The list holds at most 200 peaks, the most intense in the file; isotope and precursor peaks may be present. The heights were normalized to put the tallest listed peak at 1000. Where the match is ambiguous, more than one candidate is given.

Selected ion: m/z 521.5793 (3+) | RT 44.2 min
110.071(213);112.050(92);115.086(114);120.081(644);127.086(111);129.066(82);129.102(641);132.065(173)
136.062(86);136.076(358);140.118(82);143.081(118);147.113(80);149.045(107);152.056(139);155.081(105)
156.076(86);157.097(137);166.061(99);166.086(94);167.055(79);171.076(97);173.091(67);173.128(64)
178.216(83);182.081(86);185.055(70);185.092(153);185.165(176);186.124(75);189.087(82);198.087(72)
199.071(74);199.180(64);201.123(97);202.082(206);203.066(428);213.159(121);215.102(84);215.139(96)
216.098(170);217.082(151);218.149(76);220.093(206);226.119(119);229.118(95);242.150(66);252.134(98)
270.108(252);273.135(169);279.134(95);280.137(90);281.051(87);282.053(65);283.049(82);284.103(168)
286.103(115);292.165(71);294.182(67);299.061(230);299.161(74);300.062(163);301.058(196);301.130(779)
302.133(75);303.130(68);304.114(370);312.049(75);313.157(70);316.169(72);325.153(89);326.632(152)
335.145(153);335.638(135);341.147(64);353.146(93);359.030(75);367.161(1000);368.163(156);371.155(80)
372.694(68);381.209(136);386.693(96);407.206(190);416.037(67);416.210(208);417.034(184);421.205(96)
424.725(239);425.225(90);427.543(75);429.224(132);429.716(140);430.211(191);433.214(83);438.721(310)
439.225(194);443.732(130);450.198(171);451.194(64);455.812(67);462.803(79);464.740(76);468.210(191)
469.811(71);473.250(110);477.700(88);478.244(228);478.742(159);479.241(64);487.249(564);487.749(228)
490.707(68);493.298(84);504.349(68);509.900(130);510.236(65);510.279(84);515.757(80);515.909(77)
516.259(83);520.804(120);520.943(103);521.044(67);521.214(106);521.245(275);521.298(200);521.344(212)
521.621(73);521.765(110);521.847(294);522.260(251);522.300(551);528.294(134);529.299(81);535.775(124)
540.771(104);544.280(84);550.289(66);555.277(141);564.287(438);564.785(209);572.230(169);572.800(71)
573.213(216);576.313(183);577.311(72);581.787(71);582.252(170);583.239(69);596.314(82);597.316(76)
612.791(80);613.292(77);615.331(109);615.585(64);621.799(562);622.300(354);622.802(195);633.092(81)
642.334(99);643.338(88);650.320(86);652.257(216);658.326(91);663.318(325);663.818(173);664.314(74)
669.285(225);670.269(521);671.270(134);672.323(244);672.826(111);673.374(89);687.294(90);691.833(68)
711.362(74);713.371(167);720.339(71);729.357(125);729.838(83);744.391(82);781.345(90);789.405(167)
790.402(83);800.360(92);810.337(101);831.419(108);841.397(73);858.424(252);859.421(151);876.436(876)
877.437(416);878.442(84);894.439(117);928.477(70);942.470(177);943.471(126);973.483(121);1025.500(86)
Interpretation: YHKVNFSPPGDTNS 0.99
Mods: none
Elemental formula: C69H99N19O23
Precursor mass error: -0.0 ppm
Protein match: Hydroxymethylglutaryl-CoA synthase, mitochondrial (HMGCS2, P54868)
Protein positions: 471-484
Taxon: Homo sapiens
Measured neutral mass: 1561.716 Da
Order not shown by the fragments: Y1-H2, N13-S14
Peak assignments:
m/z 220.093: y2
m/z 687.294: y7
m/z 301.130: b2
m/z 429.224: b3
m/z 528.294: b4
m/z 642.334: b5
m/z 789.405: b6
m/z 876.436: b7
m/z 438.721: b7^2
m/z 973.483: b8
m/z 487.249: b8^2
m/z 535.775: b9^2
m/z 564.287: b10^2
m/z 621.799: b11^2
m/z 672.323: b12^2
m/z 202.082: y2-18
m/z 203.066: y2-17
m/z 303.130: y3-18
m/z 304.114: y3-17
m/z 572.230: y6-18
m/z 573.213: y6-17
m/z 669.285: y7-18
m/z 670.269: y7-17
m/z 510.279: b4-18
m/z 313.157: b5-17^2
m/z 386.693: b6-17^2
m/z 858.424: b7-18
m/z 429.716: b7-18^2
m/z 430.211: b7-17^2
m/z 478.244: b8-18^2
m/z 555.277: b10-18^2
m/z 612.791: b11-18^2
m/z 663.318: b12-18^2
m/z 720.339: b13-18^2
m/z 273.135: a2
m/z 515.909: p-17^3
m/z 127.086: int(PG-28)
m/z 155.081: int(PG)
m/z 157.097: int(SP-28)
m/z 185.092: int(SP)
m/z 189.087: int(DT-28)
m/z 198.087: int(TN-18)
m/z 199.071: int(DT-18)
m/z 216.098: int(TN)
m/z 217.082: int(DT)
m/z 252.134: int(PPG)
m/z 270.108: int(PGD)
m/z 367.161: int(PPGD)
m/z 371.155: int(PGDT)
m/z 468.210: int(PPGDT)
m/z 582.252: int(PPGDTN)
m/z 110.071: immonium H
m/z 120.081: immonium F
m/z 136.076: immonium Y
m/z 302.133: b2 iso1
m/z 368.163: int(PPGD) iso1
m/z 439.225: b7^2 iso1
m/z 478.742: b8-18^2 iso1
m/z 479.241: b8-18^2 iso2
m/z 487.749: b8^2 iso1
m/z 529.299: b4 iso1
m/z 564.785: b10^2 iso1
m/z 613.292: b11-18^2 iso1
m/z 622.300: b11^2 iso1
m/z 622.802: b11^2 iso2
m/z 663.818: b12-18^2 iso1
m/z 664.314: b12-18^2 iso2
m/z 671.270: y7-17 iso1
m/z 672.826: b12^2 iso1
m/z 790.402: b6 iso1
m/z 859.421: b7-18 iso1
m/z 877.437: b7 iso1
m/z 878.442: b7 iso2

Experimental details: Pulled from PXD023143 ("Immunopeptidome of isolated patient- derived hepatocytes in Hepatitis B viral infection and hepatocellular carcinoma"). The sample derives from Homo sapiens. Recorded for this sample: extract: HLA-I bound peptides (immunoprecipitation). Measurement was carried out with no protease digestion. Measured on Orbitrap Fusion Lumos (HCD).